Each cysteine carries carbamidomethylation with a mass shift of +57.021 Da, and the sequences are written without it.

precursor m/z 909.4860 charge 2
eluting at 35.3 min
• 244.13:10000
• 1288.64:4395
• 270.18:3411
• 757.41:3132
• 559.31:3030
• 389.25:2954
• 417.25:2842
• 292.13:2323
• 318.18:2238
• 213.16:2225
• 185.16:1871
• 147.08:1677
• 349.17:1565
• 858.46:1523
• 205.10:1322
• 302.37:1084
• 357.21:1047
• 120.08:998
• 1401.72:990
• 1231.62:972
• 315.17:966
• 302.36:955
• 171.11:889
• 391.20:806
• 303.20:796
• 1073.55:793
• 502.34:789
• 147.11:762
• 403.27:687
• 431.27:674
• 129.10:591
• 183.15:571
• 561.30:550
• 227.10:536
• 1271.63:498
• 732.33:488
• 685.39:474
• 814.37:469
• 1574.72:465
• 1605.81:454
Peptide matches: {"VLGFIGGTSQTPTPISDK": 0.99}
Mods: none
Calculated monoisotopic mass: 1816.9571 Da
Explained intensity: 76%
Protein: Transcription termination/antitermination protein NusG (nusG, A0A2S6F5I9)
Residues: 92-109
Fragment assignments:
• 244.13:10000 y2-H2O+
• 1288.64:4395 y13+
• 270.18:3411 b3+
• 757.41:3132 y7+
• 559.31:3030 y5+
• 389.25:2954 a4+
• 417.25:2842 b4+
• 292.13:2323 unassigned
• 318.18:2238 internal-LGF
• 213.16:2225 b2+
• 185.16:1871 a2+
• 147.08:1677 unassigned
• 349.17:1565 y3+
• 858.46:1523 y8+
• 205.10:1322 internal-GF
• 302.37:1084 unassigned
• 357.21:1047 unassigned
• 120.08:998 imm F
• 1401.72:990 y14+
• 1231.62:972 y12+
• 315.17:966 unassigned
• 302.36:955 unassigned
• 171.11:889 internal-LG
• 391.20:806 unassigned
• 303.20:796 unassigned
• 1073.55:793 y10+
• 502.34:789 unassigned
• 147.11:762 y1+
• 403.27:687 unassigned
• 431.27:674 internal-LGFI
• 129.10:591 y1-H2O+
• 183.15:571 unassigned
• 561.30:550 unassigned
• 227.10:536 unassigned
• 1271.63:498 unassigned
• 732.33:488 unassigned
• 685.39:474 unassigned
• 814.37:469 unassigned
• 1574.72:465 unassigned
• 1605.81:454 y16+

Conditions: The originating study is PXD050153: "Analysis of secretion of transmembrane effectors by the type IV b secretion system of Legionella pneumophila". This one is from Legionella pneumophila. Cleaved with trypsin. Instrument and fragmentation method: Q Exactive, HCD.